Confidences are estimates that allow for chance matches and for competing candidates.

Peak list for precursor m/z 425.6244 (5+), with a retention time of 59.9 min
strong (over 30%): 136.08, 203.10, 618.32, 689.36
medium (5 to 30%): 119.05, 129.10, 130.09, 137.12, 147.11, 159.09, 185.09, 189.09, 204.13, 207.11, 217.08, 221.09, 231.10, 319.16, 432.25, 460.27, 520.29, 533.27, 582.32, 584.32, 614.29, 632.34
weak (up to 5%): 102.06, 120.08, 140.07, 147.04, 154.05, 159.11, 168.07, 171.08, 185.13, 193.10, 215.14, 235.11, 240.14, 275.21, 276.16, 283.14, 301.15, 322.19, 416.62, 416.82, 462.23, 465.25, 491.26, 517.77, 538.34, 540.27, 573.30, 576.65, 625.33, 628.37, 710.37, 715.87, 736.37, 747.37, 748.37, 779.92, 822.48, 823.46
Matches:
  YSESVKEAQEKLEQAEKK (0.90)
PTMs: none
Molecular formula: C91H150N24O34
Calculated monoisotopic mass: 2123.0746 Da
Explained intensity: 30%
Protein: Tropomyosin beta chain (TPM2, P07951)
Location: 60-77
Observed mass: 2123.086 Da
Order taken from the database: Y1-S2, S4-V5, E7-E16
Labelled peaks: 102.06 is immonium E; 129.10 is y1-H2O; 130.09 is y1-NH3; 136.08 is immonium Y; 147.11 is y1; 275.21 is y2; 520.29 is y13(3+); 582.32 is y15(3+); 625.33 is y16(3+); 715.87 is y12(2+); 779.92 is y13(2+)

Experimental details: The sample was prepared from Homo sapiens. Recorded for this sample: material: prostate tissue, FFPE radical prostatectomy; extract: whole cell protein extract, FASP digest; method: super-SILAC spike-in, SAX fractionation, Q Exactive. Digestion protease: trypsin. Spectra were acquired by HCD fragmentation.